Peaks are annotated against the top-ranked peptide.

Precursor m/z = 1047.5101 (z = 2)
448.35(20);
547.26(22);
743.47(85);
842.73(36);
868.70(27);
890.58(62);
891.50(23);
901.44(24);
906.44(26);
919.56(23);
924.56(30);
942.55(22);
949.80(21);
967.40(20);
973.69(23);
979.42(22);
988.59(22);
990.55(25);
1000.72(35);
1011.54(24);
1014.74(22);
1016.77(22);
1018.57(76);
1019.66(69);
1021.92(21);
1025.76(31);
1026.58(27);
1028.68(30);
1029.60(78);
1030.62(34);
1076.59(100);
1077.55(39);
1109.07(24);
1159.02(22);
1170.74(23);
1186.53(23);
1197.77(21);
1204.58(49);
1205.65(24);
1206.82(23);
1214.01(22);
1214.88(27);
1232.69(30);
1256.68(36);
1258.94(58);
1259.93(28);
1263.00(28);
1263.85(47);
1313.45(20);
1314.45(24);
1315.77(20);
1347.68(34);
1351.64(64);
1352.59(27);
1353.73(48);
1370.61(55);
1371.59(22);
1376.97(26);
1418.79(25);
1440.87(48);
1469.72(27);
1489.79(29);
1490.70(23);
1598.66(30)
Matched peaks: {"448.35": "y4", "547.26": "y5 +V", "743.47": "y7 +PV", "890.58": "y8 +F", "1076.59": "y10 +GE", "1232.69": "y12 +GV", "1347.68": "y13 +D", "1418.79": "y14 +A", "1489.79": "y15 +A", "919.56": "b10", "1018.57": "b11 +V", "1204.58": "b13 +GE", "1351.64": "b14 +F", "901.44": "b10-H2O", "1186.53": "b13-H2O", "891.50": "y8 M+1", "1077.55": "y10 M+1", "1205.65": "b13 M+1", "1352.59": "b14 M+1", "1490.70": "y15 M+1"}
ID: DGYAVVAADGVGEFPVVGESR
Conf.: very high
Modified residues: none
Theoretical neutral mass: 2093.0065 Da
Observed mass: 2093.006 Da

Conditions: Sampled organism(s): Chlamydomonas reinhardtii. Native lysis (liquid N2 grinding, freeze-thaw, NP40 buffer, sonication) or CelLytic PN nuclear extraction; SEC (BioSep-SEC-s4000) or mixed-bed ion exchange (PolyWAX-PolyWAX-PolyCAT); trypsin digestion (SP3 or in solution); C18 desalting; 75 min topspeed CID LC-MS/MS on Orbitrap Fusion or Fusion Lumos. Sample details: run type: fraction series; material: whole cells; fraction: 50. Digestion enzyme: trypsin. The technique used to fragment the peptides was CID. Fragments were measured at unit resolution, so match them within 0.5 m/z.